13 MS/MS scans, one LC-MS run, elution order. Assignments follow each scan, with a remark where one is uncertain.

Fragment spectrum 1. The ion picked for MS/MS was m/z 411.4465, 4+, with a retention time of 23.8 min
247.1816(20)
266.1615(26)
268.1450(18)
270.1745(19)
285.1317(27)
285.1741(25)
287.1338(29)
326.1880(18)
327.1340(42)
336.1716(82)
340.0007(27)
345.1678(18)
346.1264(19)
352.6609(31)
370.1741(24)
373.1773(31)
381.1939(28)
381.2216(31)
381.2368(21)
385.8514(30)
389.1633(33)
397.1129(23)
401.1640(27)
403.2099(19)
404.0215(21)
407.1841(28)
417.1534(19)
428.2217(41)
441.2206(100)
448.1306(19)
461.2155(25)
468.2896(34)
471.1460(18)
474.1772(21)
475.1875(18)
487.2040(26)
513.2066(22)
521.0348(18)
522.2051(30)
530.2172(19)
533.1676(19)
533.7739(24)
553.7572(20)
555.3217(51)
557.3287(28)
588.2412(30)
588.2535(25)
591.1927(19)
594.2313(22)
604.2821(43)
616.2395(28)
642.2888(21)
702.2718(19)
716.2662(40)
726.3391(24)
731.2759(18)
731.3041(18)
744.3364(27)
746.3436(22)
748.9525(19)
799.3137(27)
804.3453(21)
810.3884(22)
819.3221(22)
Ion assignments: y(4) 468.2896, y(5) +S 555.3217, b(7)++ 401.1640, b(10)++ +C[+71.0371]IS 588.2412, y(2)-H2O 266.1615, prec-NH3++++ 407.1841
Candidates, best first:
1. AGEEHYNC[+71.0371]ISALHK - low

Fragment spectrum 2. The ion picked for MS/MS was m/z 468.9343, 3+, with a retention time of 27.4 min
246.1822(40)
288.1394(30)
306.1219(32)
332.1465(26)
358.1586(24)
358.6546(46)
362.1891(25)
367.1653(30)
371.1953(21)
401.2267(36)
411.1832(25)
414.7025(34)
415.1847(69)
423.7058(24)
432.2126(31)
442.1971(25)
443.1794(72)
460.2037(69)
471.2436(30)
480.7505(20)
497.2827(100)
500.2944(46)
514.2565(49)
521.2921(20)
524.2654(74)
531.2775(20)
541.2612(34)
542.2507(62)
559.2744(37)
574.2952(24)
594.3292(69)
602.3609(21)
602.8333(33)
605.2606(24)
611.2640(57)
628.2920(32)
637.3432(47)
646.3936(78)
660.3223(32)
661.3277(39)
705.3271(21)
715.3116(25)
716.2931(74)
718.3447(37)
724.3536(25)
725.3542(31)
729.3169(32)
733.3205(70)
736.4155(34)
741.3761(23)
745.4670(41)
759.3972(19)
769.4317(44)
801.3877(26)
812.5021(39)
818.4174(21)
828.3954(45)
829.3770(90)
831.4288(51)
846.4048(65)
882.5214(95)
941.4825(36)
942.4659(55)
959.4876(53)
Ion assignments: y(2) +VK 246.1822, y(5) +C[+71.0371]LL 646.3936, y(6) +V 745.4670, y(7) +H 882.5214, y(10)++ +QGH 602.8333, b(6) 660.3223, b(7) +V 759.3972, y(10)-NH3++ 594.3292, b(7)-H2O 741.3761, b(7)-H2O++ 371.1953
Candidates, best first:
1. SIQGHHVC[+71.0371]LLVK - high
Calculated mass: 1403.7707 Da | Error: +7.3 ppm | Protein: AP-3 complex subunit delta-1 (AP3D1, O14617) | Protein positions: 1110-1121 | Order taken from the database: S1-I2, Q3-H5, C8-L10, V11-K12

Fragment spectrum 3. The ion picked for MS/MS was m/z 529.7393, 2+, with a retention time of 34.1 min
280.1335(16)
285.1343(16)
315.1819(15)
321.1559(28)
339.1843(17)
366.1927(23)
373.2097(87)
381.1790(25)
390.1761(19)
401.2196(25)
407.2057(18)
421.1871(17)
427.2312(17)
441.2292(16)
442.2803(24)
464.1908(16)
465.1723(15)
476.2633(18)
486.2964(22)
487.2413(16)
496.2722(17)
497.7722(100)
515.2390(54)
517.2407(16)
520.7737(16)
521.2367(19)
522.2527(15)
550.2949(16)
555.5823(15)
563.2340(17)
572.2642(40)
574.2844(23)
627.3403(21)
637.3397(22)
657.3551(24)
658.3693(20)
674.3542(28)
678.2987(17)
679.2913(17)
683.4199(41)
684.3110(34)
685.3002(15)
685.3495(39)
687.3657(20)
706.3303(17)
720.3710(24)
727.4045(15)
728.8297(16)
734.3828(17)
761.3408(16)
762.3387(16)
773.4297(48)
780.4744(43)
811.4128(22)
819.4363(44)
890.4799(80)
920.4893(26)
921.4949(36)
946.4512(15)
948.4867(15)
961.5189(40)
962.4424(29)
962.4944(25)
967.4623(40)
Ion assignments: y(2) +C[+71.0371]K 321.1559, y(5) +SFE 684.3110
Candidates, best first:
1. GSMVSFEC[+71.0371]K - high
Calculated mass: 1057.4573 Da | Error: +6.4 ppm | Protein: Neuronal cell adhesion molecule (NRCAM, Q92823) | Protein positions: 560-568 | Order taken from the database: G1-V4, S5-E7, C8-K9
Likely co-fragmented peptide: HFVGMLPEK, 2+, precursor 529.28. Ions: b(2) 285.1343, y(3) 373.2097, b(5) 572.2642, y(6) 674.3542, b(6) 685.3495, y(8) 920.4893

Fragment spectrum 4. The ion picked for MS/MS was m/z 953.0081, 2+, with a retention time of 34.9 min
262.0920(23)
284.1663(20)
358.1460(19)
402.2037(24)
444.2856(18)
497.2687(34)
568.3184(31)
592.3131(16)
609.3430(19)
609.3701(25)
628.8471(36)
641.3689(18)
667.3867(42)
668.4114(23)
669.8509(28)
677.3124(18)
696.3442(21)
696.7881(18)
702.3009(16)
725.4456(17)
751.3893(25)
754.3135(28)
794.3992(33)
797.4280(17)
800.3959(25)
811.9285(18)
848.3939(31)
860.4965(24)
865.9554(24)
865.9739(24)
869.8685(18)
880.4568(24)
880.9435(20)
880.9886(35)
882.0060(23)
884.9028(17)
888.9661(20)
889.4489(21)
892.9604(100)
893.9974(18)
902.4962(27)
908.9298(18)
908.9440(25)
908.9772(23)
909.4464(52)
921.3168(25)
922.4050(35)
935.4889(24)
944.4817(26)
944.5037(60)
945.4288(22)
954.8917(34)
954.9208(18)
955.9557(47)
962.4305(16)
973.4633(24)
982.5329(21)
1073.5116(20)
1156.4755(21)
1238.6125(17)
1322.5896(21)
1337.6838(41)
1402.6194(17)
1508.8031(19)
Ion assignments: y(2) +HK 284.1663, y(5) +GLN 568.3184, y(6) +V 667.3867, b(6) 609.3430, b(11) 1238.6125, b(12) +V 1337.6838, b(6)-NH3 592.3131, prec-NH3++ 944.5037
Candidates, best first:
1. GNRPAILTYHDVGLNHK - high
Calculated mass: 1904.0017 Da | Error: -0.0 ppm | Protein: Protein NDRG4 (NDRG4, Q9ULP0) | Protein positions: 28-44 | Order taken from the database: G1-I6, L7-D11, G13-N15, H16-K17

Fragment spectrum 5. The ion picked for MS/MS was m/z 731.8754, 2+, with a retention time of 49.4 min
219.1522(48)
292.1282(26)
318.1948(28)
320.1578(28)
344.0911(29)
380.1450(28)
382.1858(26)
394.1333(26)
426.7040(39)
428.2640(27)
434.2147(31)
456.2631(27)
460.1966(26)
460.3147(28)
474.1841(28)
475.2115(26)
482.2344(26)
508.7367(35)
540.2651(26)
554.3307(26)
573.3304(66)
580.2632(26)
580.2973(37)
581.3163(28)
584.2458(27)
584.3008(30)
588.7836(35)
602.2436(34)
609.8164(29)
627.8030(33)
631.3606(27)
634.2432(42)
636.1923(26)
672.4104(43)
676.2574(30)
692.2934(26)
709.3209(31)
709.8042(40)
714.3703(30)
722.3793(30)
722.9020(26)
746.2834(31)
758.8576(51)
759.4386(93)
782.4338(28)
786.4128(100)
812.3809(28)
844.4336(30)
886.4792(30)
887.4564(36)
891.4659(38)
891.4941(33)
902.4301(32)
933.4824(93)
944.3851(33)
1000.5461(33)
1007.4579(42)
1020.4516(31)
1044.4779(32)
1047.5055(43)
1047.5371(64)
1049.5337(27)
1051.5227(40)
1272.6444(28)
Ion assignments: y(5) 573.3304, y(6) +V 672.4104, y(7) +S 759.4386, y(8) +C[+71.0371] 933.4824, y(9) +N 1047.5371
Candidates, best first:
1. STNLNC[+71.0371]SVIADVR - high
Calculated mass: 1461.7246 Da | Error: +8.0 ppm | Protein: Large ribosomal subunit protein mL53 (MRPL53, Q96EL3) | Protein positions: 44-56 | Order taken from the database: S1-L4, I9-R13

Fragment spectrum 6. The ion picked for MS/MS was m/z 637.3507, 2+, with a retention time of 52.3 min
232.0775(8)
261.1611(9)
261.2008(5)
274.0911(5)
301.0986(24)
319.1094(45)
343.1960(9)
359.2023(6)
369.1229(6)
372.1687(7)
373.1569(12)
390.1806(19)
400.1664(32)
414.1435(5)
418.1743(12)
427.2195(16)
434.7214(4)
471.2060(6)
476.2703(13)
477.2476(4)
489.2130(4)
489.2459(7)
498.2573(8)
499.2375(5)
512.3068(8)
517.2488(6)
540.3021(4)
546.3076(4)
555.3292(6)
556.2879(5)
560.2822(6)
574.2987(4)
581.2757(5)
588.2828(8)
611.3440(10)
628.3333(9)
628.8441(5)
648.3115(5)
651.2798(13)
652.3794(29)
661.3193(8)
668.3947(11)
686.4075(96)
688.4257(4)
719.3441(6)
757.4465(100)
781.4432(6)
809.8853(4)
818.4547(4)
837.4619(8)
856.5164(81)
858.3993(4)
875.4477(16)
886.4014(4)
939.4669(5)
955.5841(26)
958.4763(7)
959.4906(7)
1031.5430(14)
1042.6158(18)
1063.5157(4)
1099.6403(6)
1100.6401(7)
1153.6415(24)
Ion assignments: y(4) 476.2703, y(6) +PI 686.4075, y(7) +A 757.4465, y(8) +V 856.5164, y(9) +V 955.5841, y(10) +S 1042.6158, y(11) +G 1099.6403, b(2) +C[+71.0371]G 232.0775, b(3) +S 319.1094, b(4) +V 418.1743, b(5) +V 517.2488, b(6) +A 588.2828, y(6)-H2O 668.3947, b(3)-H2O 301.0986, b(4)-H2O 400.1664, b(5)-H2O 499.2375, a(4) 390.1806, prec-H2O++ 628.3333, internal-GSVV 343.1960, internal-PITD 427.2195, internal-PITDL 540.3021, y(11) isotope 1100.6401
Candidates, best first:
1. C[+71.0371]GSVVAPITDLK - very high
Calculated mass: 1272.6748 Da | Error: +9.5 ppm | Protein: Inactive dipeptidyl peptidase 10 (DPP10, Q8N608) | Protein positions: 670-681 | Order taken from the database: P7-I8, T9-K12

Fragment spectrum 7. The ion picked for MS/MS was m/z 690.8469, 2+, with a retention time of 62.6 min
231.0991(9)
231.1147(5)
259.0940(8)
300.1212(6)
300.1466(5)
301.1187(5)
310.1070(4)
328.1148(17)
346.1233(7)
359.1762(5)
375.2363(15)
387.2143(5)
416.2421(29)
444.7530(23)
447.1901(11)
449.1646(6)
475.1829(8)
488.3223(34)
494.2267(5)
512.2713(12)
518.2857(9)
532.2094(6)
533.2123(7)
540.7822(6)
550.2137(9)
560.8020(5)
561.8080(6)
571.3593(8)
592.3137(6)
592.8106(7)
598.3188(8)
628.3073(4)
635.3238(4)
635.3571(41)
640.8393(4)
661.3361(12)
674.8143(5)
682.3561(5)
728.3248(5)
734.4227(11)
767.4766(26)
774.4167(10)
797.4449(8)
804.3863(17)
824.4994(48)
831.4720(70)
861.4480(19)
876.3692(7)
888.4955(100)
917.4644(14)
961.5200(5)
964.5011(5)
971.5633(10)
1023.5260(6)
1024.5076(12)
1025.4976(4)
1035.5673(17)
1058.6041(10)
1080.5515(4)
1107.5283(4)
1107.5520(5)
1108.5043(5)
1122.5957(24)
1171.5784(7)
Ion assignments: y(3) +ISR 375.2363, y(4) +I 488.3223, y(5) +M[+15.9949] 635.3571, y(6) +V 734.4227, y(7) +P 831.4720, y(7)++ 416.2421, y(8) +G 888.4955, y(8)++ 444.7530, y(9) +F 1035.5673, y(9)++ 518.2857, y(10) +S 1122.5957, y(10)++ 561.8080, b(2) +EE 259.0940, b(3) +S 346.1233, b(5) +FG 550.2137, y(5)-CH4SO 571.3593, y(7)-CH4SO 767.4766, y(8)-CH4SO 824.4994, y(9)-CH4SO 971.5633, y(10)-CH4SO 1058.6041, b(3)-H2O 328.1148, b(4)-H2O 475.1829, b(5)-H2O 532.2094, b(7)-H2O 728.3248, a(2) 231.0991
Candidates, best first:
1. EESFGPVM[+15.9949]IISR - very high
Calculated mass: 1379.6755 Da | Error: +2.7 ppm | Protein: Cytosolic 10-formyltetrahydrofolate dehydrogenase (ALDH1L1, O75891) | Protein positions: 803-814 | Order taken from the database: I10-R12

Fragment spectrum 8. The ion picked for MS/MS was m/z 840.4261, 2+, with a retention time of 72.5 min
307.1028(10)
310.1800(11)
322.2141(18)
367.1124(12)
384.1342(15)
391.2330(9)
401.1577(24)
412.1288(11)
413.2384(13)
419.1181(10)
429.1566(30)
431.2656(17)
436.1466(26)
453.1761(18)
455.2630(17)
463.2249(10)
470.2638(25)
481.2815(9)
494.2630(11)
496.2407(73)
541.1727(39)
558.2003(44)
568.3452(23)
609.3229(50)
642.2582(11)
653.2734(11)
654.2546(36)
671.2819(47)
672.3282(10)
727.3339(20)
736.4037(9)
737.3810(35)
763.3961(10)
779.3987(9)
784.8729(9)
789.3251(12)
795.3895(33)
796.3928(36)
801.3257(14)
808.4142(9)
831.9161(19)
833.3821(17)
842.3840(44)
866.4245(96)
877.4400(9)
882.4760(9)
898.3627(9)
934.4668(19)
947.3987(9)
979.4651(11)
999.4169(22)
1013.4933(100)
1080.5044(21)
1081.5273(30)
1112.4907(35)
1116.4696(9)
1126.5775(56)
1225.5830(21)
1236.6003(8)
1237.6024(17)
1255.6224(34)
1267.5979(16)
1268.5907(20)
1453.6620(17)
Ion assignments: y(4) 431.2656, y(8) 877.4400, y(9) +G 934.4668, y(10) +F 1081.5273, y(12) +GE 1267.5979, y(14) +GE 1453.6620, y(14)++ 727.3339, b(4) 413.2384, b(5) +G 470.2638, prec-NH3++ 831.9161, y(12) isotope 1268.5907
Candidates, best first:
1. ILGEGEFGSVMEGNLK - high
Calculated mass: 1678.8236 Da | Error: +8.3 ppm | Protein: Tyrosine-protein kinase Mer (MERTK, Q12866) | Protein positions: 592-607 | Order taken from the database: G3-E4, S9-E12, G13-K16
Likely co-fragmented peptide: VINQILTEMDGMSTK, 2+, precursor 840.42. Ions: b(4) 455.2630, b(5) 568.3452, y(8) 898.3627, y(9) 999.4169, y(10) 1112.4907, y(11) 1225.5830

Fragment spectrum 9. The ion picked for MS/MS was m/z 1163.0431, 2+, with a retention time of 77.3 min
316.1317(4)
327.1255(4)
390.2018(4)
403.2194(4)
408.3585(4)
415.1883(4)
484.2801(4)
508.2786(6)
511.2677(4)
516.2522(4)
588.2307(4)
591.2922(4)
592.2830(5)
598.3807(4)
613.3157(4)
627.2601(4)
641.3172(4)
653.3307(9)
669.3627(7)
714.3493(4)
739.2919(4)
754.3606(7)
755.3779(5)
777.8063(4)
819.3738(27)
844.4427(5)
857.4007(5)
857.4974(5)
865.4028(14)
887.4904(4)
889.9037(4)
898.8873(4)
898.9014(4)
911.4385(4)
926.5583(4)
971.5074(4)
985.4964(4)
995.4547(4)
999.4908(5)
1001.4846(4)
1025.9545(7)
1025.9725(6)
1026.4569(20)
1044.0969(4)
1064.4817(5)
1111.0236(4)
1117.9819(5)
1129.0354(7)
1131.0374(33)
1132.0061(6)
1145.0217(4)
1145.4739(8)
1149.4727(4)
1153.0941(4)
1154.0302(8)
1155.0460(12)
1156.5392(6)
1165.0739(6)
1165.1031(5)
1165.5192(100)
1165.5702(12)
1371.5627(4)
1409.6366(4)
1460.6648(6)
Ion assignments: y(5) 653.3307, y(7) +PD 865.4028, y(11) 1409.6366, b(7) 819.3738, b(12) 1460.6648, b(7)-CH4SO 755.3779, b(9)-H2O 995.4547, prec-CH4SO++ 1131.0374, prec-H2O++ 1154.0302
Candidates, best first:
1. GM[+15.9949]VLLC[+71.0371]DPPYHFPDDLSYR - low

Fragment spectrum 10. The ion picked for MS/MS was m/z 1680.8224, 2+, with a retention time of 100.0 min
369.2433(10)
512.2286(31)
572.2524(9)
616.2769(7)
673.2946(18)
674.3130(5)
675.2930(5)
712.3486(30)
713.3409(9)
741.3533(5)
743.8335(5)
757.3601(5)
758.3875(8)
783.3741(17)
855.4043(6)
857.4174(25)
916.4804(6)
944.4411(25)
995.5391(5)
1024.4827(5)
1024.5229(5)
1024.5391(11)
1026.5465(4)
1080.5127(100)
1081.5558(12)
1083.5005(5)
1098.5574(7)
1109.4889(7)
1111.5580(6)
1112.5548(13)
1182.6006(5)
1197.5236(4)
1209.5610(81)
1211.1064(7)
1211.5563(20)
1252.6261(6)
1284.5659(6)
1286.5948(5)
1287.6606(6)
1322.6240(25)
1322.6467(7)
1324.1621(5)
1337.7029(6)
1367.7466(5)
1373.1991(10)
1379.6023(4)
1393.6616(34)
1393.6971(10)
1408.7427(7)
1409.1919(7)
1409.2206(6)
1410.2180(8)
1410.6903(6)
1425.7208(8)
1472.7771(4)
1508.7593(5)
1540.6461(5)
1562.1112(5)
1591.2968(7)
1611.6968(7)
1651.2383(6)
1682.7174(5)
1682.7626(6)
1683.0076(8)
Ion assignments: y(3) +YC[+71.0371]R 512.2286, y(5) +SI 712.3486, y(6) +A 783.3741, y(9) +PEA 1080.5127, y(10) +E 1209.5610, y(11) +L 1322.6467, y(12) +A 1393.6616, y(17)++ 995.5391, y(22)++ 1252.6261, y(25)++ +GLA 1373.1991, b(6) 616.2769, b(7) +G 673.2946, b(9) +LA 857.4174, b(10) +S 944.4411, b(13) +PEN 1284.5659, b(11)-NH3 1024.4827, b(16)-NH3 1611.6968
Candidates, best first:
1. [-17.0265]-QAAYQAGLASPENSEQLIIALEPEAASIYC[+71.0371]R - high
Calculated mass: 3359.6344 Da | Error: -1.2 ppm | Protein: Heat shock 70 kDa protein 12A (HSPA12A, O43301) | Protein positions: 217-247 | Order taken from the database: Q1-A6, L8-A9, P11-N13, E15-I19, P23-A25, S27-I28, Y29-R31

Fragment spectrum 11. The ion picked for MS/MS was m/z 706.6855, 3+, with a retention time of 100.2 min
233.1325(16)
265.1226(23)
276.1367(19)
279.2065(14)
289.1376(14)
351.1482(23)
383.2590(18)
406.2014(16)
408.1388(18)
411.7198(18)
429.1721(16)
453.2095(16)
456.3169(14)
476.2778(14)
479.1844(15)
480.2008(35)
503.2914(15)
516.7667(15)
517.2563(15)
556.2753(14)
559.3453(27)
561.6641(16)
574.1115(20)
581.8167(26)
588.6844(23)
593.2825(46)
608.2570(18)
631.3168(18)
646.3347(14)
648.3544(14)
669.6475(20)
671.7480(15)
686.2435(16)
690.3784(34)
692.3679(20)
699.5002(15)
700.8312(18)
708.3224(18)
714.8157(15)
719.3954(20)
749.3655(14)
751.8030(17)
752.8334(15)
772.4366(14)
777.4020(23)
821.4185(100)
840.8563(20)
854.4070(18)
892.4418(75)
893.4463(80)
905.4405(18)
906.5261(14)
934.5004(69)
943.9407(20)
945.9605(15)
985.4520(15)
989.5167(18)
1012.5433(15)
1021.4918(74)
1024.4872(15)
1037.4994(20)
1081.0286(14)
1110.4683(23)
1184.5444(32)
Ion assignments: y(5) 559.3453, y(6) +M 690.3784, y(7) +S 777.4020, y(8) +D 892.4418, y(9) +E 1021.4918, y(10) +Y 1184.5444, b(5) 708.3224, b(6) +L 821.4185, b(7) +I 934.5004, y(14)-H2O++ 854.4070, internal-YED 408.1388, y(8) isotope 893.4463
Candidates, best first:
1. TKYWELIYEDSMDLIAK - very high
Calculated mass: 2117.0391 Da | Error: -2.1 ppm | Protein: Citrate synthase, mitochondrial (CS, O75390) | Protein positions: 192-208 | Order taken from the database: T1-E5, D13-K17

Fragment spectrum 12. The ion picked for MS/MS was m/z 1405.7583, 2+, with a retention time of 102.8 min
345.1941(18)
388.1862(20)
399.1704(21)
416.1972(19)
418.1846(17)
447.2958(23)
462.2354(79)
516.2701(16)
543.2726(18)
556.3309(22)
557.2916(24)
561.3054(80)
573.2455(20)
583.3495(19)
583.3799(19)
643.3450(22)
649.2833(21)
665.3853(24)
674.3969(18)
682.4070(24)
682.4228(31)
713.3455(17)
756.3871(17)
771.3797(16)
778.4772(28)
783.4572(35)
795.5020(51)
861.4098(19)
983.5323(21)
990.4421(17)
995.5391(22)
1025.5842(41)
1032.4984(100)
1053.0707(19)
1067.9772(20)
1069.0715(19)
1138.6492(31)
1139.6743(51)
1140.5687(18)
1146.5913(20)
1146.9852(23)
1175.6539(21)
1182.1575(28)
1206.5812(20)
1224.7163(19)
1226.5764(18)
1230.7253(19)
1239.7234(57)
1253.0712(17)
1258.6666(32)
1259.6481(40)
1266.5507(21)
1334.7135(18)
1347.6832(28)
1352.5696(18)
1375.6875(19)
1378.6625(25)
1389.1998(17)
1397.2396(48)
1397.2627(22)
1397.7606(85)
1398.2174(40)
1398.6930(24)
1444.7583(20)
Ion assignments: y(3) +EWK 462.2354, y(4) +V 561.3054, y(5) +L 674.3969, y(8) +NDE 1032.4984, y(10) +LI 1258.6666, b(7) 795.5020, b(9) +TE 1025.5842, b(11) +LT 1239.7234, b(7)-NH3 778.4772, prec-NH3++ 1397.2396
Candidates, best first:
1. IIELLNVTELTQNALINDELVEWK - high
Calculated mass: 2809.5113 Da | Error: -3.3 ppm | Protein: Signal transducer and activator of transcription 1-alpha/beta (STAT1, P42224) | Protein positions: 217-240 | Order taken from the database: I1-V7, T8-E9, L10-T11, Q12-A14, N17-E19, E22-K24

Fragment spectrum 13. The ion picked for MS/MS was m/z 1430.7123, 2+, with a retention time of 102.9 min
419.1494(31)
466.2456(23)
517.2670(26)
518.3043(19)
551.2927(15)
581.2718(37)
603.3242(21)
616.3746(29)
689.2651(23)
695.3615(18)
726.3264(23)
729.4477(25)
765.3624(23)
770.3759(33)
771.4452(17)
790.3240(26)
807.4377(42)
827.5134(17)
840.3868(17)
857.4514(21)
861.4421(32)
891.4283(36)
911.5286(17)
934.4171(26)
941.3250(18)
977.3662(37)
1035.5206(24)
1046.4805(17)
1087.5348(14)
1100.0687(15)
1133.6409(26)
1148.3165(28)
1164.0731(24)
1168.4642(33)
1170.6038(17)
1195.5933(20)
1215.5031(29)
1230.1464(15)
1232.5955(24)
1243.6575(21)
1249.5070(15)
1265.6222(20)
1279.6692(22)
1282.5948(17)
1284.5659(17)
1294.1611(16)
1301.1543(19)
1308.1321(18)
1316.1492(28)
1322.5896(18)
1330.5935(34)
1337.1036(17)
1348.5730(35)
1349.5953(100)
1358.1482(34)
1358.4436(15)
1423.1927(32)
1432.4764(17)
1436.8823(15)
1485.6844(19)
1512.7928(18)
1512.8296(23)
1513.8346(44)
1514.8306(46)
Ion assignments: y(3) +YQR 466.2456, y(4) +D 581.2718, y(6) +LI 807.4377, y(13) 1512.8296, b(6) 689.2651, b(11) 1249.5070, b(12) +V 1348.5730, b(12)-H2O 1330.5935
Candidates, best first:
1. SNDPQM[+15.9949]VAENFVPPLLDAVLIDYQR - high
Calculated mass: 2859.4113 Da | Error: -0.4 ppm | Protein: Exportin-1 (XPO1, O14980) | Protein positions: 766-790 | Order taken from the database: S1-M6, V7-F11, P13-V19, Y23-R25

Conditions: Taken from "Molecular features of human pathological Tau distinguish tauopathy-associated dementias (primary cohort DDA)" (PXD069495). The sample was taken from Homo sapiens. Sample details: material: cerebral cortex; clinical group: chronic traumatic encephalopathy; extract: sarkosyl-insoluble fraction. The digesting enzyme was trypsin. Spectra from timsTOF Pro.